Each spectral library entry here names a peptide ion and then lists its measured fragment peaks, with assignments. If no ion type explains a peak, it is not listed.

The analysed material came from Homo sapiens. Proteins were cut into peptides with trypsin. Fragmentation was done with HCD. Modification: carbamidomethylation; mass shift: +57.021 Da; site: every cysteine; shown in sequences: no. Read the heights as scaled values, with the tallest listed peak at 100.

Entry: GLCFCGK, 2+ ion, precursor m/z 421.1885
84.08:16 [imm(K-17)]
86.10:75 [imm(L/I)]
120.08:11 [imm(F)]
129.10:15 [y1-18]
130.09:6 [y1-17]
133.04:34 [imm(C(cam))]
143.12:100 [a2]
147.11:10 [y1]
171.11:14 [b2]
186.12:2 [y2-18]
187.11:1 [y2-17]
204.14:12 [y2]
218.06:1 [internal CG]
274.12:2 [internal LC]
280.11:11 [internal CF-28]
308.11:9 [internal CF]
327.62:2 [y5-17^2]
331.14:2 [b3]
336.14:7 [y5^2]
346.16:2 [y3-18]
347.14:2 [y3-17]
364.17:27 [y3]
468.14:7 [internal CFC]
511.23:15 [y4]
654.24:3 [y5-17]
671.27:21 [y5]
Certainty: secure

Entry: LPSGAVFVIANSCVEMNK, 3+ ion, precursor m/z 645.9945
147.11:29 [y1]
211.15:31 [b2]
261.16:28 [y2]
392.19:37 [y3]
521.24:33 [y4]
525.31:38 [b6]
620.30:26 [y5]
672.37:76 [b7]
771.44:100 [b8]
780.34:33 [y6]
867.37:35 [y7]
964.39:31 [y8-17]
981.42:44 [y8]
1052.45:34 [y9]
Certainty: secure